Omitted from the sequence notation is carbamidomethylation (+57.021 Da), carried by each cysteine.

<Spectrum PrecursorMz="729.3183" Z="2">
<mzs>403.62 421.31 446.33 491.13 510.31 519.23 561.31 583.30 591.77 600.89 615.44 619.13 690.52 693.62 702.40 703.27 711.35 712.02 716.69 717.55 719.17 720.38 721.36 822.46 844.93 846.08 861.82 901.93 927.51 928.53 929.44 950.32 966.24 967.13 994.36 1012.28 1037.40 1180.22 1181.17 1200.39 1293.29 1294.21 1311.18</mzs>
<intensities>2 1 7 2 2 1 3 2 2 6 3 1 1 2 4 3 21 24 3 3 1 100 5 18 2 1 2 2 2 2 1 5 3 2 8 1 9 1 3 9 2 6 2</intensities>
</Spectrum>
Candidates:
#1 QEYSQTCDWIK (99%)
Elemental formula: C63H92N16O22S; Precursor mass error: -5.0 ppm; Explained intensity: 59%; Bond coverage: 6 of 10; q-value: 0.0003; Precursor neutral mass: 1456.622 Da
Identified fragments:
- y3, 446.33
- y4, 561.31
- y9++, 600.89
- precursor-H2O++, 720.38
- y6, 822.46
- y7, 950.32
- b8-H2O, 994.36
- y8, 1037.40
- y9, 1200.39

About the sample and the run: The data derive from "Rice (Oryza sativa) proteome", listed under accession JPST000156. Sampled organism(s): Oryza sativa. Conditions of this sample: material: undifferentiated cultured cells; extract: tryptic digest; fraction: IEF fraction 1. The proteins underwent trypsin digestion. Tandem mass spectra were obtained on LTQ Orbitrap. Expect fragment mass errors of up to 0.5 m/z.